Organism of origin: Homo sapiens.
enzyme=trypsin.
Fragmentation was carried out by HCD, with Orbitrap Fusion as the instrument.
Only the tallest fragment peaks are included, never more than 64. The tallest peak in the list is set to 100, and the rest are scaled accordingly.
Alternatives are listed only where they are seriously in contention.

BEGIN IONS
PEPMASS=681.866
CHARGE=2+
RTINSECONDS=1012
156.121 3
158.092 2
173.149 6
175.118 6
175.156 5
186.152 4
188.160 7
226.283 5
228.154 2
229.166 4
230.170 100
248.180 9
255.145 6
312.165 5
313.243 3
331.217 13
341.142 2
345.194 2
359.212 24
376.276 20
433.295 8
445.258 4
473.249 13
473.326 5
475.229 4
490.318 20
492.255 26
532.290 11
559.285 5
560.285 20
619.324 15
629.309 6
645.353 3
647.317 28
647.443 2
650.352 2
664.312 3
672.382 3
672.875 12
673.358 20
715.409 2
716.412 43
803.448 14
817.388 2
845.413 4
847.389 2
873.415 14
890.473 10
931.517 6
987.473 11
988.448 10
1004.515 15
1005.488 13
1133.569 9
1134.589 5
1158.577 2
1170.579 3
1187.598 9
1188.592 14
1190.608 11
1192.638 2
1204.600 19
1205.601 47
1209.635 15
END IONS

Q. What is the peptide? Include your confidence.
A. {"(+229.16)-ENSSPENK(+229.16)": 0.99}

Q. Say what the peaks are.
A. 376.276 [y1], 490.318 [y2], 716.412 [y4], 803.448 [y5], 890.473 [y6], 1004.515 [y7], 359.212 [b1], 473.249 [b2], 560.285 [b3], 647.317 [b4], 873.415 [b6], 629.309 [b4-H2O], 331.217 [a1], 445.258 [a2], 532.290 [a3], 619.324 [a4], 845.413 [a6], 673.358 [parent-NH3++], 341.142 [int(PEN)], 230.170 [tag ion]

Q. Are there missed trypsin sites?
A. Count: 0.